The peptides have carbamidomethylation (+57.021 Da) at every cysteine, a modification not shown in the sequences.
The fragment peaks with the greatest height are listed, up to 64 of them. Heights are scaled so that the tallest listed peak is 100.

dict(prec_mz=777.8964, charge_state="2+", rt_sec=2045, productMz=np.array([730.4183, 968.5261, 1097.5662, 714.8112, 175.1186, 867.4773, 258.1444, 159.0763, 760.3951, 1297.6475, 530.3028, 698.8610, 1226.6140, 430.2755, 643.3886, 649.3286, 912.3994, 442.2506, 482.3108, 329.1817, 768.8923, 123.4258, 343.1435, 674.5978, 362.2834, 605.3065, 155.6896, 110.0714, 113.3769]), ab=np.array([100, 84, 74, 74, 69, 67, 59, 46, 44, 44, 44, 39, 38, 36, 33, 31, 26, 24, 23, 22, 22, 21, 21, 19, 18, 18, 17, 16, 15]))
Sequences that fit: {"SAVAEETHSLAVNAR": "99%"}
Modifications: none
Calculated mass: 1553.7798 Da
Precursor error: -1.0 ppm
Bond coverage: 10 of 14
Taxon: Sparus aurata
Fragment ions:
mz,ion
175.12,y1 +R
530.30,y5
643.39,y6 +L
730.42,y7 +S
867.48,y8 +H
968.53,y9 +T
1097.57,y10 +E
1226.61,y11 +E
1297.65,y12 +A
649.33,y12^2
698.86,y13^2 +V
159.08,b2 +SA
258.14,b3 +V
329.18,b4 +A
912.40,b9
768.89,p-H2O^2
110.07,Imm-H

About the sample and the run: The sample is from Sparus aurata. Conditions of this sample: material: liver; trial: net handling; time: 45 days. Proteolysis was carried out with trypsin. The instrument in this experiment was Q Exactive.